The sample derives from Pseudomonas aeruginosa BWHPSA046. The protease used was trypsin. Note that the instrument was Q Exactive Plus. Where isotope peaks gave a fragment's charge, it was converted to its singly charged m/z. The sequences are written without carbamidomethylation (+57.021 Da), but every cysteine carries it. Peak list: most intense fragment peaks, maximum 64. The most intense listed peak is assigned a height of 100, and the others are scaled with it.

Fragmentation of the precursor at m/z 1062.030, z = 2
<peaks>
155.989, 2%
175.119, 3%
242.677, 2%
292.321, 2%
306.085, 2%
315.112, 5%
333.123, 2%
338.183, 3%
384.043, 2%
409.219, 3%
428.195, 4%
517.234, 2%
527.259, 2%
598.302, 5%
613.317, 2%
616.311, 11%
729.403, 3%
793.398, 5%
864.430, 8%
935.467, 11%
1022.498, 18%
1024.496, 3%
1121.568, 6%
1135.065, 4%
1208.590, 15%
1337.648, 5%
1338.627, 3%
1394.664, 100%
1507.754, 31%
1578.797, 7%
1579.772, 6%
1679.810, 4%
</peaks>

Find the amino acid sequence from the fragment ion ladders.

The precursor m/z of 1062.030 at charge 2+ translates to a neutral mass of 2122.045 Da.

The y ladder begins at 19.018 (water plus a proton) and is read from the C-terminus:
y1 175.119: +156.101 = R
y2 338.183: +163.064 = Y
y3 409.219: +71.036 = A
y 793.398: +384.179 = residues left unassigned
y 864.430: +71.032 = A
y 935.467: +71.037 = A
y 1022.498: +87.031 = S
y 1121.568: +99.070 = V
y 1208.590: +87.022 = S
y 1337.648: +129.058 = E
y 1394.664: +57.016 = G
y 1507.754: +113.090 = L/I
y 1578.797: +71.043 = A
Intact peptide (MH+) less the final y ion: 544.26 = residues left unassigned

We read the b series from the N-terminus, starting from a proton (1.007):
b 616.311: +615.304 = residues left unassigned
b 729.403: +113.092 = L/I

What the steps support is [544.26]ALGESVSAA[384.179]AYR; they leave the rest open. L = Leu or Ile.

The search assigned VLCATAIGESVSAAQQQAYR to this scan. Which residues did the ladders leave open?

544.26 = VLC[+57.0215]AT (calculated 544.268)
384.179 = QQQ (calculated 384.176)
Its calculated mass is 2122.048 Da, and the precursor gives 2122.045.

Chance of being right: 99%
Peak assignments: {"y1": 175.119, "internal CAT-H2O": 315.112, "internal CAT": 333.123, "y2": 338.183, "y3": 409.219, "b5-H2O": 527.259, "b6-H2O": 598.302, "b6": 616.311, "b7": 729.403, "y6": 793.398, "y7": 864.430, "y8": 935.467, "y9": 1022.498, "y10": 1121.568, "y11": 1208.590, "y12": 1337.648, "y13": 1394.664, "y14": 1507.754, "y15": 1578.797, "y16": 1679.810}